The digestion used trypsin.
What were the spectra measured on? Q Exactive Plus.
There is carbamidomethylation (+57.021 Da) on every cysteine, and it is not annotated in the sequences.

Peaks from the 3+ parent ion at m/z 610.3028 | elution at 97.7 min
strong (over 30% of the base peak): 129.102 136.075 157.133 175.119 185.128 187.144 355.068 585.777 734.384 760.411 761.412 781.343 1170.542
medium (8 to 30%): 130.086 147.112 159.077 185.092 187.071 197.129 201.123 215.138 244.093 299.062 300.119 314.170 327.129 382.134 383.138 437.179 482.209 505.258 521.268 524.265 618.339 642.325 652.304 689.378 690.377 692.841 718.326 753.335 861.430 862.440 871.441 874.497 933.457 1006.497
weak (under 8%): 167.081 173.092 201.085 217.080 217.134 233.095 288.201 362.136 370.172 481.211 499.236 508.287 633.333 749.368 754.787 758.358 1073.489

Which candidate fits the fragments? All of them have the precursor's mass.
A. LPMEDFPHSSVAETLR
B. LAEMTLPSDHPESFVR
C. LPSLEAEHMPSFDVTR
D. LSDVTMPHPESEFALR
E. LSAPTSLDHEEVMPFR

Final answer: B, LAEMTLPSDHPESFVR.

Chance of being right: 0.99
Fragment assignments:
ion	m/z
y1	175.119
y4	508.287
y6	734.384
y7	871.441
y9	1073.489
y10	1170.542
y10++	585.777
y11++	642.325
y12++	692.841
y13++	758.358
b2	185.128
b3	314.170
y13-H2O++	749.368
b12-H2O++	652.304
a2	157.133
internal PSD	300.119
internal EMT	362.136
internal PSDH	437.179